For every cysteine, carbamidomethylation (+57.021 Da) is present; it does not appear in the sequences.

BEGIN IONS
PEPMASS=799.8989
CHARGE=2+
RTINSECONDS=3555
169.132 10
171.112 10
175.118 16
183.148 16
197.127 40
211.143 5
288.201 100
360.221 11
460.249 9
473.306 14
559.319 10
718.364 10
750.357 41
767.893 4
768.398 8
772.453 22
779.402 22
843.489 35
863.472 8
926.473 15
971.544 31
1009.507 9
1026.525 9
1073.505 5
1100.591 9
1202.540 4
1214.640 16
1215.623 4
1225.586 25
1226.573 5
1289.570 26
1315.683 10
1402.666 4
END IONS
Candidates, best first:
  VPLSEM[+15.9949]FGYVGDLR - 99%
Modifications: oxidation on M6 | Elemental formula: C72H111N17O22S | Explained intensity: 66% | Cleavages seen: 11 of 13 | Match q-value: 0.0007 | Order not shown by the fragments: G8-Y9, G11-D12
Interpreted peaks: {"175.12": "y1", "288.20": "y2", "460.25": "y4", "559.32": "y5", "779.40": "y7", "926.47": "y8", "1073.51": "y9", "1202.54": "y10", "1289.57": "y11", "1402.67": "y12", "750.36": "y13++", "197.13": "b2", "1009.51": "y9-CH4SO", "1225.59": "y11-CH4SO", "718.36": "y13-CH4SO++", "169.13": "a2", "767.89": "prec-CH4SO++", "183.15": "int PL-CO", "211.14": "int PL"}

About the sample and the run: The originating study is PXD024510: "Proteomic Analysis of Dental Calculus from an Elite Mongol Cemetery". Sample conditions: organism: Homo sapiens; material: dental calculus (archaeological); extract: SP3 protein extraction, trypsin digest. Proteins were digested with trypsin. MS/MS acquired on Q Exactive.